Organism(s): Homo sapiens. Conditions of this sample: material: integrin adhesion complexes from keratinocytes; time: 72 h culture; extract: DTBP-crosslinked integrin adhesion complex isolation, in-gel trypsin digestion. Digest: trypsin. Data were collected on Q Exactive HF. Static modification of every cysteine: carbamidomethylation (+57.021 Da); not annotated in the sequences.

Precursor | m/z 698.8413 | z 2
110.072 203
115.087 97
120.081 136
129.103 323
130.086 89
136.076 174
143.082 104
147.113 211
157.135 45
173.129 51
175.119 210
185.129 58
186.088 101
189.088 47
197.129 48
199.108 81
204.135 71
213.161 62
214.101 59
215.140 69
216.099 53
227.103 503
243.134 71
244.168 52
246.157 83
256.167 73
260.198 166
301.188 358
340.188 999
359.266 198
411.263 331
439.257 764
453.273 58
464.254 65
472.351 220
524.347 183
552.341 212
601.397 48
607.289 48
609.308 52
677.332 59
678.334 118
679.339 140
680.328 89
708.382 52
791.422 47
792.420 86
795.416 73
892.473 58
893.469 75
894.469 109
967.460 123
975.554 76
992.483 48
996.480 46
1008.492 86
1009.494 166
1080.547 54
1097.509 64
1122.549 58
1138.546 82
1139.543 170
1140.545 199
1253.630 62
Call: TSQLGDSPFYPGK
Assignment confidence: very high
Modifications: none; Elemental formula: C63H93N15O21; Monoisotopic mass: 1395.6670 Da; Matched intensity: 20%; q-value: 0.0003; Stretches of unproven order: T1-S2, G5-D6, P8-F9
Fragment matches:
y1 147.113
y2 204.135
y3 301.188
y4 464.254
y6 708.382
y7 795.416
y9 967.460
y10 1080.547
b2 189.088
y1-18 129.103
y1-17 130.086
Imm-F 120.081
Imm-Y 136.076